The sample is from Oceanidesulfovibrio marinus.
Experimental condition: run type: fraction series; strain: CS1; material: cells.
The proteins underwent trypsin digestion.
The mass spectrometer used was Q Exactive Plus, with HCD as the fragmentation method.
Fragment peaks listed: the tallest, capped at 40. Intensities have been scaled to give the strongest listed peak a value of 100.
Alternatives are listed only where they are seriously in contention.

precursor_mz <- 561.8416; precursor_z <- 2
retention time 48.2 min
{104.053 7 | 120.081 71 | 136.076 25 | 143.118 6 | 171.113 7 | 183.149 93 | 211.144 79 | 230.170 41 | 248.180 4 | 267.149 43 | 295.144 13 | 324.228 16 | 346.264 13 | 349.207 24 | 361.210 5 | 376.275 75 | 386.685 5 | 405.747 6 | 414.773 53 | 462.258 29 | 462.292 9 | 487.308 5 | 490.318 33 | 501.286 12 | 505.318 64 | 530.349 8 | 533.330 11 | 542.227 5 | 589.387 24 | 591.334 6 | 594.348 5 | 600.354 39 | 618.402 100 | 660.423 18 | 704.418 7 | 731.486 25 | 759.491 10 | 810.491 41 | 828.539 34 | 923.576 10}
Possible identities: {"FFPLLEK[TMT6plex]": "high"}
Mods: a TMT 6/10/11-plex tag on K7; Calculated mass: 1121.6688 Da; Matched intensity: 70%; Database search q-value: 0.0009; Protein: C4-dicarboxylate ABC transporter substrate-binding protein (DQK91_04470, A0A6P1ZK02); Stretches of unproven order: none
Explained peaks: {"120.08": "immonium F", "183.15": "int(PL-CO)", "211.14": "int(PL)", "230.17": "whole tag", "267.15": "a2", "295.14": "b2", "324.23": "int(PLL)", "376.28": "y1", "414.77": "y5²⁺", "487.31": "y2-H2O", "505.32": "y2", "600.35": "b5-H2O", "618.40": "y3", "731.49": "y4", "828.54": "y5"}